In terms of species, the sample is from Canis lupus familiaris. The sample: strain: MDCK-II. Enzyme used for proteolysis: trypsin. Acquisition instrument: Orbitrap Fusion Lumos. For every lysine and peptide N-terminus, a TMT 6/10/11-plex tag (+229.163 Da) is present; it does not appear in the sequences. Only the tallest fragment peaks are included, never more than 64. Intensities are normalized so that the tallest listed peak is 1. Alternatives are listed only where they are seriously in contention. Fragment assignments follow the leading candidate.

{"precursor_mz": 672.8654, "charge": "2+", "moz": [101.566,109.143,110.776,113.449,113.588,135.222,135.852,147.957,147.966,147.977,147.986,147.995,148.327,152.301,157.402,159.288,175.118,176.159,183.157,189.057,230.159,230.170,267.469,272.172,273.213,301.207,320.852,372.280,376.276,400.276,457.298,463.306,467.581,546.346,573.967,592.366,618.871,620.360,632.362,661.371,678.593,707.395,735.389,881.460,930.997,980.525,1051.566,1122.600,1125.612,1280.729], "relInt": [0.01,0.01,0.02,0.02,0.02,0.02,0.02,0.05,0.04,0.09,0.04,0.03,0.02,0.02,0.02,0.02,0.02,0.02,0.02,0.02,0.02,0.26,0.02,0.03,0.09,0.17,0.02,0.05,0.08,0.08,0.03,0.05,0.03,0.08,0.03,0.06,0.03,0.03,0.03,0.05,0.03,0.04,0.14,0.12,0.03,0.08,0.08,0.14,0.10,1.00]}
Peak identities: 376.276 [y1]; 463.306 [y2]; 301.207 [b1]; 400.276 [b2]; 457.298 [b3]; 620.360 [b4]; 735.389 [b5]; 546.346 [y3-CH4SO]; 661.371 [y4-CH4SO]; 881.460 [y6-CH4SO]; 980.525 [y7-CH4SO]; 273.213 [a1]; 372.280 [a2]; 592.366 [a4]; 707.395 [a5]; 230.170 [intact tag]
Top hit: AVGYDM[+15.9949]SK
Assignment confidence: 0.99
PTMs: oxidation on M6 | Elemental formula: C53[13C]8H99N11[15N]2O18S | Calculated mass: 1343.7161 Da | Cleavages seen: 7 of 7 | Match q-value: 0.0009 | Precursor neutral mass: 1343.716 Da